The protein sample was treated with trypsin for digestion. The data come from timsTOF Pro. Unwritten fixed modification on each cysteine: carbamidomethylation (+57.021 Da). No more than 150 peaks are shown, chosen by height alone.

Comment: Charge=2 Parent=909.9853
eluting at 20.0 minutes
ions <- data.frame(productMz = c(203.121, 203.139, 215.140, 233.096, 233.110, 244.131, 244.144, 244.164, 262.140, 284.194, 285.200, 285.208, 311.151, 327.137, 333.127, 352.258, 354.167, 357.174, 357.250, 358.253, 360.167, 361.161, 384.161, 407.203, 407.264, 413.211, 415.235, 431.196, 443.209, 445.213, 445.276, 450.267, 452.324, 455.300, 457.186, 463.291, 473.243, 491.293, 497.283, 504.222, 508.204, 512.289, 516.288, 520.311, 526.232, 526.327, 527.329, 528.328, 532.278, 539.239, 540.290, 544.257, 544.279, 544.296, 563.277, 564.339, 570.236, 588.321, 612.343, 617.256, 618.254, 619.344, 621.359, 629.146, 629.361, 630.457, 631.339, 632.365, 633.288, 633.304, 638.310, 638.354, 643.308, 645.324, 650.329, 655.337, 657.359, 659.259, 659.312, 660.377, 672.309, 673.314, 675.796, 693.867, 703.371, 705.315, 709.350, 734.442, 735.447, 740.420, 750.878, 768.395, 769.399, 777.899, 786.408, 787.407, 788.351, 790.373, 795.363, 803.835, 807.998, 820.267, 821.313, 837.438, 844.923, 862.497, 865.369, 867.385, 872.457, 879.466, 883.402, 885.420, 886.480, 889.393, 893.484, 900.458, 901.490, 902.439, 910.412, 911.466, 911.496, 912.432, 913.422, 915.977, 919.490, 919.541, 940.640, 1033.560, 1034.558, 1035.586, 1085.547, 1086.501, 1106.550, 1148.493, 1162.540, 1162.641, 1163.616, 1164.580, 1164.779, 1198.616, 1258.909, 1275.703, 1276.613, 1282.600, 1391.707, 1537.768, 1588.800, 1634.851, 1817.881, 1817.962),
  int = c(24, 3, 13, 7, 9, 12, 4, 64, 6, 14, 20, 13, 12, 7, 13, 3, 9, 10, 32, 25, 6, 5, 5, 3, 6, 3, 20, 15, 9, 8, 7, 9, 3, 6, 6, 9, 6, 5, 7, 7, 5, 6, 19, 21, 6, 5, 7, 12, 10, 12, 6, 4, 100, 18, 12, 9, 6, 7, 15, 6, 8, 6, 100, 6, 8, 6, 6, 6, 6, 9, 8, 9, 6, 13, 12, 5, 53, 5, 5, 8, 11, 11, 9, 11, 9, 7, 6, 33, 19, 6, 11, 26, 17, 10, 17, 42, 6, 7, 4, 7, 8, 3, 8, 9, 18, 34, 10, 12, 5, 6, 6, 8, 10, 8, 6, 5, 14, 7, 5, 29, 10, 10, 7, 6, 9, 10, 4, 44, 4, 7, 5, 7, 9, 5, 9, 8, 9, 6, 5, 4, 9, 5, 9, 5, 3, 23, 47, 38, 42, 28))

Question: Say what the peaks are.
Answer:
244.164  y2 +PK
357.250  y3 +I
520.311  y4 +Y
621.359  y5 +T
734.442  y6 +I
862.497  y7 +Q
919.541  y8 +G
1033.560  y9 +N
1275.703  y11 +LE
638.354  y11++
768.395  y13++ +ME
1634.851  y14 +V
284.194  b3 +AIV
415.235  b4 +M
544.279  b5 +E
657.359  b6 +L
786.408  b7 +E
900.458  b8 +N
1085.547  b10 +GQ
1198.616  b11 +I
693.867  y12-H2O++
872.457  a8
901.490  precursor-NH3++
215.140  internal IT
357.174  internal LEN
413.211  internal NGQI
473.243  internal IVME
735.447  y6 M+1
1034.558  y9 M+1

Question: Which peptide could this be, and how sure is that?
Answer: AIVMELENGQITYIPK
Chance of being right: 0.99

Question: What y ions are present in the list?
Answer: y2, y3, y4, y5, y6, y7, y8, y9, y11, y13 and y14.

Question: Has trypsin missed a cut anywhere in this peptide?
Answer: The peptide contains none.

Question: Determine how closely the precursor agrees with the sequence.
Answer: The theoretical value, m/z 909.9871, yields a relative error of -2.0 ppm.

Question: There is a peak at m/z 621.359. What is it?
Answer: It is y5 at m/z 621.359: the last 5 residues (TYIPK), charge 1+.